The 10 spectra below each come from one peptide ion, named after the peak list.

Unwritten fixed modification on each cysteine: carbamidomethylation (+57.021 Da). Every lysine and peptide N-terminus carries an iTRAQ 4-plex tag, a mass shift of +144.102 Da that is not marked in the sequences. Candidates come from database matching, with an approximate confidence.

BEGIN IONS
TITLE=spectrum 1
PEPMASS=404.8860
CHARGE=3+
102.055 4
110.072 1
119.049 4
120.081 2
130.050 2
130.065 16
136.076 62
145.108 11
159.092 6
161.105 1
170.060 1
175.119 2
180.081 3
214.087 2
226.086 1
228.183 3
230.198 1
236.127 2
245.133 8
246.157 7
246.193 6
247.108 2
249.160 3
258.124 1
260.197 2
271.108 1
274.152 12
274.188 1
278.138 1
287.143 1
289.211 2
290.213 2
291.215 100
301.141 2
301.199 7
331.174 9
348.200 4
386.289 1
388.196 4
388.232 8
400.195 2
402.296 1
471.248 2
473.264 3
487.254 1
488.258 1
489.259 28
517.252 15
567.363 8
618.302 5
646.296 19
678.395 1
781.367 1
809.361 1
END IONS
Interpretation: EGWEYLK - very strong, 99%
Explained intensity: 73%; Observed mass: 1211.636 Da
Peaks accounted for: 291.215 y1; 567.363 y3; 274.152 b1; 331.174 b2; 517.252 b3; 646.296 b4; 809.361 b5; 274.188 y1-NH3; 386.289 y2-H2O; 678.395 y4-H2O; 246.157 a1; 489.259 a3; 618.302 a4; 781.367 a5; 102.055 imm(E); 136.076 imm(Y); 159.092 imm(W); 145.108 tag ion

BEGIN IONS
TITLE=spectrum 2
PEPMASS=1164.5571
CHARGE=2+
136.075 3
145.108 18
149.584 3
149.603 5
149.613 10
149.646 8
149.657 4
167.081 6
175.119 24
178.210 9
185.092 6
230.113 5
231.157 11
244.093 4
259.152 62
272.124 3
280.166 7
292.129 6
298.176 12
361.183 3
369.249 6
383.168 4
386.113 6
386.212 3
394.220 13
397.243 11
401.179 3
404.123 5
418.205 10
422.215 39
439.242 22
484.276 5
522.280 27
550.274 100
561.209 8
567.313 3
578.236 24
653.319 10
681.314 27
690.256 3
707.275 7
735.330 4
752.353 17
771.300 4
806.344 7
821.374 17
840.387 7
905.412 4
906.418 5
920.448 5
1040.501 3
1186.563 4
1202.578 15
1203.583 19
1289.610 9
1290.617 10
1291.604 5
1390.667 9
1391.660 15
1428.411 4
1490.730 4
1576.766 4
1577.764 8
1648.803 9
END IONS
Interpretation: NYQMASVTSPSLVVECGGER - very strong, 99%
Explained intensity: 80%; Observed mass: 2327.100 Da
Peaks accounted for: 175.119 y1; 361.183 y3; 418.205 y4; 578.236 y5; 707.275 y6; 806.344 y7; 905.412 y8; 1202.578 y11; 1289.610 y12; 1390.667 y13; 1576.766 y15; 259.152 b1; 422.215 b2; 550.274 b3; 681.314 b4; 752.353 b5; 401.179 y4-NH3; 561.209 y5-NH3; 690.256 y6-NH3; 735.330 b5-NH3; 821.374 b6-H2O; 920.448 b7-H2O; 231.157 a1; 394.220 a2; 522.280 a3; 653.319 a4; 167.081 internal-SP-H2O; 185.092 internal-SP; 244.093 internal-GGE; 272.124 internal-SPS; 280.166 internal-PSL-H2O; 292.129 internal-YQ; 298.176 internal-PSL; 397.243 internal-PSLV; 404.123 internal-ECGG; 136.075 imm(Y); 145.108 tag ion; 1203.583 y11 isotope; 1290.617 y12 isotope; 1391.660 y13 isotope

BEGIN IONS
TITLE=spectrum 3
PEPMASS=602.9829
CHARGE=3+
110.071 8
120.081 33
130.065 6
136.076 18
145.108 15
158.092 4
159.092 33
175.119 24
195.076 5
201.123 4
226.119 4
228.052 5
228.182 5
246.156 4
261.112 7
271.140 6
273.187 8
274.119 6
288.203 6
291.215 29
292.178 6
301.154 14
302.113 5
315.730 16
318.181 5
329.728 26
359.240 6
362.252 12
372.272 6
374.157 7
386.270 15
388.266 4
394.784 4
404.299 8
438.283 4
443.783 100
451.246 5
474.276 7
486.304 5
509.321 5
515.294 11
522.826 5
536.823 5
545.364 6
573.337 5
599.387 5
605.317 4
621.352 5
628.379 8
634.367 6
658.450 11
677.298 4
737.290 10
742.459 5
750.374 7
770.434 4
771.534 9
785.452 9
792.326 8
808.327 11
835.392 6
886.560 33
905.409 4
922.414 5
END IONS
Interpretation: QLELLDNSFEDLAR - very strong, 99%
Explained intensity: 17%; Observed mass: 1805.927 Da
Peaks accounted for: 175.119 y1; 246.156 y2; 359.240 y3; 750.374 y6; 515.294 b3; 628.379 b4; 158.092 y1-NH3; 120.081 imm(F); 145.108 tag ion

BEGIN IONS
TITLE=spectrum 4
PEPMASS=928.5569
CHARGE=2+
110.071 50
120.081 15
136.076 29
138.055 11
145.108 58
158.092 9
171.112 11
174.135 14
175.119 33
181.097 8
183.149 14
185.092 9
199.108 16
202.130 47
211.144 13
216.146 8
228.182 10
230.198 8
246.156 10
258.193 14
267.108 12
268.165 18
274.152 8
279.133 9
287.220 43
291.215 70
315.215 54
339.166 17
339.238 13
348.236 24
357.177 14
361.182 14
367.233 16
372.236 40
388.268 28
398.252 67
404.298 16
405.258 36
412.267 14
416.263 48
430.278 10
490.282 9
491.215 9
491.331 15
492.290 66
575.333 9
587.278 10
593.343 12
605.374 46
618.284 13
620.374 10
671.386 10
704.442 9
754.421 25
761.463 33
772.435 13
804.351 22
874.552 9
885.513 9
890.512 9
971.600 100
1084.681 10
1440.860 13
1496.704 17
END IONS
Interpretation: GLTPTGTLPLGVLSGGK - very strong, 99%
Explained intensity: 66%; Observed mass: 1855.099 Da
Peaks accounted for: 291.215 y1; 348.236 y2; 405.258 y3; 492.290 y4; 605.374 y5; 704.442 y6; 761.463 y7; 874.552 y8; 971.600 y9; 1084.681 y10; 1440.860 y14; 202.130 b1; 315.215 b2; 416.263 b3; 671.386 b6; 772.435 b7; 885.513 b8; 398.252 b3-H2O; 754.421 b7-H2O; 174.135 a1; 287.220 a2; 388.268 a3; 171.112 internal-LG; 181.097 internal-TP-H2O; 183.149 internal-LP-CO; 199.108 internal-TP; 211.144 internal-LP; 268.165 internal-PLG; 357.177 internal-TPTG; 367.233 internal-PLGV; 145.108 tag ion

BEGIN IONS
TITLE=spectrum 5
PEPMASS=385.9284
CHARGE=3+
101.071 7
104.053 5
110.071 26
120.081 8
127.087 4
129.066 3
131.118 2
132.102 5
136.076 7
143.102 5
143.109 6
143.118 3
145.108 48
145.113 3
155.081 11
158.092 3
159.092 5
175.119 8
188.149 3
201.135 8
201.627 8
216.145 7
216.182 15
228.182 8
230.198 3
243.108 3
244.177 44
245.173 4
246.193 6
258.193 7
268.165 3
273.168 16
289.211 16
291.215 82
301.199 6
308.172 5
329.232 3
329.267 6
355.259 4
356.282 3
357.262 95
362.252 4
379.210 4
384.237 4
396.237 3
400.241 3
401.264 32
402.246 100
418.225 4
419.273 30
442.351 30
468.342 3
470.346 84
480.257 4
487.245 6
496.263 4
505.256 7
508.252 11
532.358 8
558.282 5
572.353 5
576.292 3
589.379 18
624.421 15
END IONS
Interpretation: VLLPGLQK - very strong, 99%
Explained intensity: 72%; Observed mass: 1154.763 Da
Peaks accounted for: 291.215 y1; 419.273 y2; 532.358 y3; 589.379 y4; 244.177 b1; 357.262 b2; 470.346 b3; 624.421 b5; 401.264 y2-H2O; 402.246 y2-NH3; 201.627 y2-NH3++; 572.353 y4-NH3; 216.182 a1; 329.267 a2; 442.351 a3; 127.087 internal-PG-CO; 155.081 internal-PG; 268.165 internal-LPG; 101.071 imm(Q); 145.108 tag ion

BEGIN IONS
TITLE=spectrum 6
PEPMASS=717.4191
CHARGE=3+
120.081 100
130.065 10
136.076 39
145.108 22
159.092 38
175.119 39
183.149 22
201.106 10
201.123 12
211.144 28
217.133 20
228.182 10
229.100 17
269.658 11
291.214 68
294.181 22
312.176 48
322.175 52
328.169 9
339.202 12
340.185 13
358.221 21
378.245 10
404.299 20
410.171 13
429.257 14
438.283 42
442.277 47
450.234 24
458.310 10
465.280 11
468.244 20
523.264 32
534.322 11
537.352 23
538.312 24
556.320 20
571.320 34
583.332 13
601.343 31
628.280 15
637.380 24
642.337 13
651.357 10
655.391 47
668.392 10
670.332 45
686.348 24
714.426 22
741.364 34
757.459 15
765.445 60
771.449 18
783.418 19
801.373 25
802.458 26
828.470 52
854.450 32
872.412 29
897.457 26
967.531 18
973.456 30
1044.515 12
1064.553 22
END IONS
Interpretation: IQSQIGGPFLSLPMVFK - strong, 90%
Explained intensity: 29%; Observed mass: 2149.235 Da
Peaks accounted for: 291.214 y1; 438.283 y2; 537.352 y3; 668.392 y4; 765.445 y5; 601.343 b4; 714.426 b5; 771.449 b6; 828.470 b7; 583.332 b4-H2O; 328.169 internal-PMV; 120.081 imm(F); 145.108 tag ion

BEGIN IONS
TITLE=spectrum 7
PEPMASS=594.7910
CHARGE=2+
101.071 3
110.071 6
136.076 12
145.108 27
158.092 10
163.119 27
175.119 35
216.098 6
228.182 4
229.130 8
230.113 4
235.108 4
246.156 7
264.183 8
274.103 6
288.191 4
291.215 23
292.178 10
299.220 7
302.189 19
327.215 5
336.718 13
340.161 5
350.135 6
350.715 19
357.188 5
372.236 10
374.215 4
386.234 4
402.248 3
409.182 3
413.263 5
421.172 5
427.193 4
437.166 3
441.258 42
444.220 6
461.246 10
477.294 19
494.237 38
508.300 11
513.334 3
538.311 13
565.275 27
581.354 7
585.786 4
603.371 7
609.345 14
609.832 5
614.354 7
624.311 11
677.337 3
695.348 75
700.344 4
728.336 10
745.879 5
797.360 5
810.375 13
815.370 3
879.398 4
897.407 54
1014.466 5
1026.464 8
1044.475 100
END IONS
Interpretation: FSDAYSQAR - very strong, 99%
Explained intensity: 51%; Observed mass: 1187.567 Da
Peaks accounted for: 175.119 y1; 246.156 y2; 374.215 y3; 461.246 y4; 624.311 y5; 695.348 y6; 810.375 y7; 897.407 y8; 292.178 b1; 494.237 b3; 565.275 b4; 728.336 b5; 815.370 b6; 1014.466 b8; 158.092 y1-NH3; 229.130 y2-NH3; 357.188 y3-NH3; 444.220 y4-NH3; 677.337 y6-H2O; 879.398 y8-H2O; 797.360 b6-H2O; 264.183 a1; 700.344 a5; 585.786 precursor-H2O++; 216.098 internal-SQ; 235.108 internal-AY; 274.103 internal-SDA; 350.135 internal-DAY; 437.166 internal-SDAY; 101.071 imm(Q); 136.076 imm(Y); 145.108 tag ion

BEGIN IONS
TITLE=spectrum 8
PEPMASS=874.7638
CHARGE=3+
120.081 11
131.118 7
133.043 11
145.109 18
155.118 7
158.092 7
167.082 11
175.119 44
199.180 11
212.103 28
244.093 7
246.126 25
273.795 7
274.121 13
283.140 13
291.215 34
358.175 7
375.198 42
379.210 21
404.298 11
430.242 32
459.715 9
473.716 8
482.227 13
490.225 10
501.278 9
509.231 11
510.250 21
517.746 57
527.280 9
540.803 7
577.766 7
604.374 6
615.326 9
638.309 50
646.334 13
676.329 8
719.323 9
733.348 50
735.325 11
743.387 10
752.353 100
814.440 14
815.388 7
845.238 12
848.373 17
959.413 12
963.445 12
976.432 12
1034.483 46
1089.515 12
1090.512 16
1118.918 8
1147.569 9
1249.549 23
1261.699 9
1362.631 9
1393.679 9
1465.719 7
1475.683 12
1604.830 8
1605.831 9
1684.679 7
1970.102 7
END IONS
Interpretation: AYMQNPNAIILCIQDGSVDAER - very strong, 99%
Explained intensity: 61%; Observed mass: 2621.270 Da
Peaks accounted for: 175.119 y1; 375.198 y3; 490.225 y4; 676.329 y6; 733.348 y7; 848.373 y8; 976.432 y9; 1089.515 y10; 1249.549 y11; 1362.631 y12; 379.210 b2; 510.250 b3; 638.309 b4; 752.353 b5; 963.445 b7; 1034.483 b8; 1147.569 b9; 158.092 y1-NH3; 358.175 y3-NH3; 959.413 y9-NH3; 735.325 b5-NH3; 212.103 internal-NP; 244.093 internal-QD; 246.126 internal-LC-CO; 274.121 internal-LC; 283.140 internal-PNA; 133.043 imm(C(cam)); 145.109 tag ion; 1090.512 y10 isotope

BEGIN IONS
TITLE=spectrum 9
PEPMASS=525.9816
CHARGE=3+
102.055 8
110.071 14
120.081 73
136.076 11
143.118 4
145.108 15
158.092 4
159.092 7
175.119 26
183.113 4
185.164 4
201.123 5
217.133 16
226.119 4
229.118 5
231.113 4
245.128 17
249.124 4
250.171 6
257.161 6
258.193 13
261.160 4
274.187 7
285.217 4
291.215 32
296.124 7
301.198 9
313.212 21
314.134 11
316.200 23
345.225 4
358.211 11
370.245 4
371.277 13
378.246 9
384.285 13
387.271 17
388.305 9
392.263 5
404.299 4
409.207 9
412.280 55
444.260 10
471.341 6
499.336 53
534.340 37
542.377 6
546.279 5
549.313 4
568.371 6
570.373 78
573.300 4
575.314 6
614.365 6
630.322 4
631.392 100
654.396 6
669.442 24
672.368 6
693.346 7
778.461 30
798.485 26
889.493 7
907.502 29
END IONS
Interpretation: ILQAVEFPFLVR - very strong, 99%
Explained intensity: 68%; Observed mass: 1574.923 Da
Peaks accounted for: 175.119 y1; 274.187 y2; 387.271 y3; 534.340 y4; 631.392 y5; 316.200 y5++; 778.461 y6; 907.502 y7; 258.193 b1; 371.277 b2; 499.336 b3; 570.373 b4; 669.442 b5; 798.485 b6; 158.092 y1-NH3; 257.161 y2-NH3; 370.245 y3-NH3; 614.365 y5-NH3; 889.493 y7-H2O; 471.341 a3; 542.377 a4; 201.123 internal-VE-CO; 217.133 internal-FP-CO; 229.118 internal-VE; 245.128 internal-FP; 261.160 internal-FL; 358.211 internal-PFL; 102.055 imm(E); 120.081 imm(F); 145.108 tag ion

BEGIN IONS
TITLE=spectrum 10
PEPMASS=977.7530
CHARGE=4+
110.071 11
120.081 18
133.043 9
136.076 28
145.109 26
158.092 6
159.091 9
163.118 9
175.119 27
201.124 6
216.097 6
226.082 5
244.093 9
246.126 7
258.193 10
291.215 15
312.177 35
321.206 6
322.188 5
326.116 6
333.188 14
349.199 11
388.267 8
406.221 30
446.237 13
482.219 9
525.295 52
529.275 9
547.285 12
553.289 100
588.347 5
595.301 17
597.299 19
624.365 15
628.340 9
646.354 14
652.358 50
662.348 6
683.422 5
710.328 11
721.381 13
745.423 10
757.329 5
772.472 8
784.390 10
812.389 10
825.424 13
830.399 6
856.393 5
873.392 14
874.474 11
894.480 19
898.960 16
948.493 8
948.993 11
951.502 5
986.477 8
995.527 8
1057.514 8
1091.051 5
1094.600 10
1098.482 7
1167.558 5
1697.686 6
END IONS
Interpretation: ALGTTLASCQDKDFVSSQINEFLVTPSLLGDHR - strong, 90%
Explained intensity: 27%; Observed mass: 3906.983 Da
Peaks accounted for: 175.119 y1; 312.177 y2; 894.480 y8; 995.527 y9; 1094.600 y10; 588.347 b5; 772.472 b7; 825.424 b13++; 898.960 b14++; 948.493 b15++; 158.092 y1-NH3; 683.422 b6-H2O; 110.071 imm(H); 120.081 imm(F); 133.043 imm(C(cam)); 145.109 tag ion; 948.993 b15++ isotope

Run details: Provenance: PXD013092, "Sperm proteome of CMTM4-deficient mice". organism=Mus musculus. Sample conditions: material: sperm; itraq mix: Cmtm4 knockout and wild type. Enzymatic digestion was performed using trypsin. The mass spectrometer used for acquisition was Q Exactive.